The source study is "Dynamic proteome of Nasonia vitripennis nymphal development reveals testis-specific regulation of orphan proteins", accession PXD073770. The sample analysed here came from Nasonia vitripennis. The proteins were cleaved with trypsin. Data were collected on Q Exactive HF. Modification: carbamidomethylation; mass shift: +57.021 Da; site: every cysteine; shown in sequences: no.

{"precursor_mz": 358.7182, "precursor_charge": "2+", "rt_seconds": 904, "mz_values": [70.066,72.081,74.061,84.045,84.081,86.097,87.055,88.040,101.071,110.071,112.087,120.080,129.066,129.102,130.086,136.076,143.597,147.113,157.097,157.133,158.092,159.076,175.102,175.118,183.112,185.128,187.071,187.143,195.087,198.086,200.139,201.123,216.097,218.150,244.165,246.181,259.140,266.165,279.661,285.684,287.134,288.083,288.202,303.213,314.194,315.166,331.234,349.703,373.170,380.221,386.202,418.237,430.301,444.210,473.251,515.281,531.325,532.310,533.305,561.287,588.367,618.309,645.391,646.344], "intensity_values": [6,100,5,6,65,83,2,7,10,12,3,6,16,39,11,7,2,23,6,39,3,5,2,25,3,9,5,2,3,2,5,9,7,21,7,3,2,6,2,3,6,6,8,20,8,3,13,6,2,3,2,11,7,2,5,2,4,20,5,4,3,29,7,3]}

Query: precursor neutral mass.
Result 715.422 Da; calc: (m/z − 1.00728) × 2.

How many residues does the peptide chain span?
8 residues.

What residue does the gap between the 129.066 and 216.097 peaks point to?
The gap is 87.031, which matches serine (S), residue mass 87.032.

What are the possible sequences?
AGSAVLAK (0.99)

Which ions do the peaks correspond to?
{"V immonium": 72.081, "K-NH3 immonium": 84.081, "L/I immonium": 86.097, "a2": 101.071, "b2": 129.066, "y1-H2O": 129.102, "y1-NH3": 130.086, "y1": 147.113, "internal LA-CO": 157.133, "internal SA": 159.076, "internal LA": 185.128, "b3-H2O": 198.086, "y2-H2O": 200.139, "y2-NH3": 201.123, "b3": 216.097, "y2": 218.150, "a4": 259.140, "y6-H2O^2": 285.684, "b4": 287.134, "y7-H2O^2": 314.194, "internal GSAV": 315.166, "y3": 331.234, "b5": 386.202, "y4": 430.301, "y6": 588.367, "y7": 645.391}

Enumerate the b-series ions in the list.
b2, b3, b4 and b5.

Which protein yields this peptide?
hydroxymethylglutaryl-CoA lyase (100120133, A0A7M7G7W0), residues 314 to 321.

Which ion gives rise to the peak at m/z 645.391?
The ion at m/z 645.391 is y7, corresponding to the last 7 residues (GSAVLAK), charge 1+.